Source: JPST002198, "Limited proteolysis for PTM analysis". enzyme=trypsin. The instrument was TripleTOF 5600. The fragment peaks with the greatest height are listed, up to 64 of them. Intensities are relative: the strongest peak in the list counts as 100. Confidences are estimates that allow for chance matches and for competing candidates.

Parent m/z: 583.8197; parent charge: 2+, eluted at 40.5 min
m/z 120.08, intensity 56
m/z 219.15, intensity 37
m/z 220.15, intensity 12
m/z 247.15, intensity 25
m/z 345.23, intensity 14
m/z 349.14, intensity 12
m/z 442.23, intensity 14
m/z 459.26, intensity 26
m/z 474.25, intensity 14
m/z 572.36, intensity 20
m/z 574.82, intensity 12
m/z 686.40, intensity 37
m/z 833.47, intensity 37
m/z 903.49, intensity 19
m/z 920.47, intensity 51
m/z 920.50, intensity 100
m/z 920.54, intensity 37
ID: FVSFNINGLR
Posterior probability: 0.99
Mods: none; Calculated mass: 1165.6244 Da; Mass error: +0.4 ppm; Share of listed intensity explained: 76%; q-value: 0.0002; Species: Escherichia coli; Precursor neutral mass: 1165.625 Da; Order taken from the database: F1-V2, G8-R10
Assignments:
m/z 120.08, intensity 56, annotation imm. F
m/z 219.15, intensity 37, annotation a2
m/z 220.15, intensity 12, annotation unassigned
m/z 247.15, intensity 25, annotation b2
m/z 345.23, intensity 14, annotation y3
m/z 349.14, intensity 12, annotation unassigned
m/z 442.23, intensity 14, annotation y4-NH3
m/z 459.26, intensity 26, annotation y4
m/z 474.25, intensity 14, annotation unassigned
m/z 572.36, intensity 20, annotation y5
m/z 574.82, intensity 12, annotation prec-H2O²⁺
m/z 686.40, intensity 37, annotation y6
m/z 833.47, intensity 37, annotation y7
m/z 903.49, intensity 19, annotation y8-NH3
m/z 920.47, intensity 51, annotation unassigned
m/z 920.50, intensity 100, annotation y8
m/z 920.54, intensity 37, annotation unassigned